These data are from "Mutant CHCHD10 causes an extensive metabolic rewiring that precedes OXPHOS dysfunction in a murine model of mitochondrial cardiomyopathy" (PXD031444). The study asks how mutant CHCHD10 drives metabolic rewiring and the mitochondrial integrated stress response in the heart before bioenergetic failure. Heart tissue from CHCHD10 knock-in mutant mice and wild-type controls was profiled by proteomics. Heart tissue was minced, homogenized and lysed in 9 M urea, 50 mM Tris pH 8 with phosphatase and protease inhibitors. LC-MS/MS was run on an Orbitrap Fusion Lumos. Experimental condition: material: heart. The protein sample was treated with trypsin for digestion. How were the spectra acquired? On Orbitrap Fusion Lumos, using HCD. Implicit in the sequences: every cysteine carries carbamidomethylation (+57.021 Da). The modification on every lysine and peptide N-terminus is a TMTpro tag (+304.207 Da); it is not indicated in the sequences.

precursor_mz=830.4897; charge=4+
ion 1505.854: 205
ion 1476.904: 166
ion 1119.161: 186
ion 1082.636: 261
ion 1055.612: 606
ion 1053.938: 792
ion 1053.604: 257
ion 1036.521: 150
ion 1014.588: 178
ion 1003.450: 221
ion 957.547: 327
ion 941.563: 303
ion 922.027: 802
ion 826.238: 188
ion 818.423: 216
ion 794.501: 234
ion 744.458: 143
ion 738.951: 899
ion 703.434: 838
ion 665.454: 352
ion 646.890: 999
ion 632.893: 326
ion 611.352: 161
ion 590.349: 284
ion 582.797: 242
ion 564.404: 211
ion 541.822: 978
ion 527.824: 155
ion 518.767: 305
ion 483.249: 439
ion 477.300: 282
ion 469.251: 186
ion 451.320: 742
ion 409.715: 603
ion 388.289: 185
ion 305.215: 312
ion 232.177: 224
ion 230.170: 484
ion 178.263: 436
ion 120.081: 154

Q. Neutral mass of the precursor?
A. In daltons, 3317.930, from (m/z − 1.00728) × 4.

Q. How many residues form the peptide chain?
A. Residues: 18.

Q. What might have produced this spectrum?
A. SKEEPLLAPEENKFETLK [0.99]

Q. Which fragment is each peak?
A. 120.081 is immonium F, 305.215 is intact tag, 451.320 is y1, 477.300 is b3++, 541.822 is b4++, 564.404 is y2, 590.349 is b5++, 646.890 is b6++, 665.454 is y3, 703.434 is b7++, 738.951 is b8++, 744.458 is y7++, 794.501 is y4, 826.238 is prec-NH3++++, 922.027 is y10++, 941.563 is y5, 957.547 is y11++, 1082.636 is b4, 1119.161 is y14++, 1476.904 is b8

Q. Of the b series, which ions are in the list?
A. b3, b4, b5, b6, b7 and b8.

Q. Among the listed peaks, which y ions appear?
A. y1, y2, y3, y4, y5, y7, y10, y11 and y14.

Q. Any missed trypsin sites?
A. Number missed: 2, directly after K2 and K13.